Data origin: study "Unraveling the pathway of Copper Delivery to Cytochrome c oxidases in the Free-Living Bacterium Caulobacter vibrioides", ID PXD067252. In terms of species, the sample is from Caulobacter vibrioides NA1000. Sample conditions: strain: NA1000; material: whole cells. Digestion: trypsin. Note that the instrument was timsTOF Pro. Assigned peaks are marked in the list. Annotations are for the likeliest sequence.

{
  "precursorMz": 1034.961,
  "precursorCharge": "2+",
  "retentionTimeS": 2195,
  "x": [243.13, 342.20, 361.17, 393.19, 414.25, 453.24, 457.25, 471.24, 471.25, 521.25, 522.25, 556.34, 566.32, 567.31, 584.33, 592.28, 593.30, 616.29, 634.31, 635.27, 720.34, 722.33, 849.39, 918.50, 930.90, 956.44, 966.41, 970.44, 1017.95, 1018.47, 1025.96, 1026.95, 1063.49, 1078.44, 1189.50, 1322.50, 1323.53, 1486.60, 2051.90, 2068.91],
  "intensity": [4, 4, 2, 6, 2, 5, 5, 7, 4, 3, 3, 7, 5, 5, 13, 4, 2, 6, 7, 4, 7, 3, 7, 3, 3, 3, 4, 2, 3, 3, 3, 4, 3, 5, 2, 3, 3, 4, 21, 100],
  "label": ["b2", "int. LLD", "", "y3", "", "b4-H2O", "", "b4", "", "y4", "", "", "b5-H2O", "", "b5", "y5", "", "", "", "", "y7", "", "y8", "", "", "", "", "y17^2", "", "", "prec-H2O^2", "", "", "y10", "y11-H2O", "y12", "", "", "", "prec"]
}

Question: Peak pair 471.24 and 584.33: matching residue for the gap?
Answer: Spacing 113.09 -> leucine or isoleucine (L/I), residue mass 113.08.

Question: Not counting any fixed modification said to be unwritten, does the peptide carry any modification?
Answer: Yes. On the peptide: oxidation on M16.

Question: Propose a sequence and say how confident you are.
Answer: ELLDLYDENDEGAAQM(ox)AR [99%]

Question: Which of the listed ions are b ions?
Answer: b2, b4 and b5.

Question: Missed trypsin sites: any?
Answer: No.